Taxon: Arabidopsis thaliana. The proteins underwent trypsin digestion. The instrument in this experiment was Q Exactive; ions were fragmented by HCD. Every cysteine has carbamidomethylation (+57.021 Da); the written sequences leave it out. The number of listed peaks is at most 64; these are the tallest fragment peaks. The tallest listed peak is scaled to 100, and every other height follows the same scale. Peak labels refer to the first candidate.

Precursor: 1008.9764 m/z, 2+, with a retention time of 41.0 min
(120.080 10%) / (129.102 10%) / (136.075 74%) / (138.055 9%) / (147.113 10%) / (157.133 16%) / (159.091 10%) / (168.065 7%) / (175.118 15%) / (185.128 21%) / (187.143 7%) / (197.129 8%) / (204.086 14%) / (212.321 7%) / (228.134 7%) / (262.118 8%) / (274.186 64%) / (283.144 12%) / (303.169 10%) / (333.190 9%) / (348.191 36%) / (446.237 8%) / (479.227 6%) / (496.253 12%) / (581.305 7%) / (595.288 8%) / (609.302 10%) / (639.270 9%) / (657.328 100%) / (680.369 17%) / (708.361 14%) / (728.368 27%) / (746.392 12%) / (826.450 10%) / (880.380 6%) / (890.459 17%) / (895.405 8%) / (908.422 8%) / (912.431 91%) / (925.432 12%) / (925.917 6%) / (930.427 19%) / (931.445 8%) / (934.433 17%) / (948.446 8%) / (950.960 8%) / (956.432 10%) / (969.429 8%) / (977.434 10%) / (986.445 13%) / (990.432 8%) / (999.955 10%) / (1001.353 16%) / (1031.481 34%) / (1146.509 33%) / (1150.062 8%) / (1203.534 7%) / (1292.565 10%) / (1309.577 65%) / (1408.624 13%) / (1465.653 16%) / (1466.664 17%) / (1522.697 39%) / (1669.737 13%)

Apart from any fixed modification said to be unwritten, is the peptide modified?
Yes, specifically oxidation on W11.

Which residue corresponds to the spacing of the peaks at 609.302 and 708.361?
The match is valine (V): gap 99.059, residue mass 99.068.

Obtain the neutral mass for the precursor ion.
The neutral mass is 2015.938 Da, from (m/z − 1.00728) × 2.

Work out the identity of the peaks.
175.118 y1+ +R
274.186 y2+ +V
446.237 y4+ +GD
657.328 y7+ +PGG
728.368 y8+ +A
930.427 y9+ +W(+15.99)
1031.481 y10+ +T
1146.509 y11+ +D
1309.577 y12+ +Y
1408.624 y13+ +V
1465.653 y14+ +G
1522.697 y15+ +G
1669.737 y16+ +F
185.128 b2+ +AL
348.191 b3+ +Y
609.302 b6+ +FGG
708.361 b7+ +V
986.445 b9+ +YD
912.431 y9-H2O+
1292.565 y12-NH3+
157.133 a2+
581.305 a6+
680.369 a7+
999.955 parent-H2O++
262.118 int(FGG)
120.080 imm. F
136.075 imm. Y
159.091 imm. W
1466.664 y14+ 13C

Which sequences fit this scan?
  ALYFGGVYDTW(+15.99)APGGGDVR	90%

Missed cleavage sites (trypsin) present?
There are none.